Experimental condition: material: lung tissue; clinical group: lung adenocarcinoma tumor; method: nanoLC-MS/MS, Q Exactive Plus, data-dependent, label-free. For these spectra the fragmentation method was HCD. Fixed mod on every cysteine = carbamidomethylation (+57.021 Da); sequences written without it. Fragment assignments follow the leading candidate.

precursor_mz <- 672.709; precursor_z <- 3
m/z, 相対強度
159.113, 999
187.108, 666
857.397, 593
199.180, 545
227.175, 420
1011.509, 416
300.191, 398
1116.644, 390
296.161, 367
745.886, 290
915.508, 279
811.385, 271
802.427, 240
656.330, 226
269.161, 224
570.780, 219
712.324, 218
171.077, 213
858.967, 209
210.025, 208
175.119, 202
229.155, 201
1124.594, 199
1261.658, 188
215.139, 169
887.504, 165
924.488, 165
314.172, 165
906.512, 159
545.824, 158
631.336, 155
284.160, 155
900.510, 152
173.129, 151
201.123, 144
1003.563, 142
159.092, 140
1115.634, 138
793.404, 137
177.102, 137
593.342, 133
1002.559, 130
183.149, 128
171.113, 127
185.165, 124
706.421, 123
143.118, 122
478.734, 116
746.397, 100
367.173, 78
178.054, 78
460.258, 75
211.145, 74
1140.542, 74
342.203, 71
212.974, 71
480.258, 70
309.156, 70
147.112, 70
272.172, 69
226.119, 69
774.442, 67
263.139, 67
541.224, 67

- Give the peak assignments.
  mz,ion
269.161,y2 +HI
712.324,y6
811.385,y7 +V
924.488,y8 +L
1011.509,y9 +S
1124.594,y10 +L
1261.658,y11 +H
631.336,y11++
745.886,y13++ +TQ
802.427,y14++ +I
858.967,y15++ +L
915.508,y16++ +L
187.108,b2 +SV
300.191,b3 +L
906.512,y16-H2O++
159.113,a2
342.203,internal LVE
367.173,internal TQH
480.258,internal ITQH

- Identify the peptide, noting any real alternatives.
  {"SVLLITQHLSLVEQADHI": 0.99}

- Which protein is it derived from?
  Antigen peptide transporter 1 (TAP1, Q03518), residues 695 to 712.

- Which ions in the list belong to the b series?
  b2 and b3.